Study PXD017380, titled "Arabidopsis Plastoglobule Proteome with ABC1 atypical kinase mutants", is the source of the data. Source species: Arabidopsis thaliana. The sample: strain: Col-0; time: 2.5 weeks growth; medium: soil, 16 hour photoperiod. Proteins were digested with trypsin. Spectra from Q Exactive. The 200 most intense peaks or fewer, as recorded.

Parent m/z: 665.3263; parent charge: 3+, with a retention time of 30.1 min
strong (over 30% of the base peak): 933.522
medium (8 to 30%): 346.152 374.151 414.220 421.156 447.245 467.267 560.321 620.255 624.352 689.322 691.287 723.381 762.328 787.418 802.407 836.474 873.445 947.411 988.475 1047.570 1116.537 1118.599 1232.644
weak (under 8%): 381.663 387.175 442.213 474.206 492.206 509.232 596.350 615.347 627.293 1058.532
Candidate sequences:
* M[+15.9949]VC[+71.0371]AQAANANPLYLHYK (0.70)
Measured neutral mass: 1992.957 Da
Fragment annotation: 374.151 is internal C[+71.0371]AQ; 421.156 is b3; 447.245 is y3; 467.267 is y7^2; 560.321 is y4; 620.255 is b5; 624.352 is internal PLYLH; 627.293 is b6-64; 691.287 is b6; 723.381 is y5; 762.328 is b7; 787.418 is y14^2; 836.474 is y6; 933.522 is y7; 947.411 is b9; 1047.570 is y8; 1118.599 is y9; 1232.644 is y10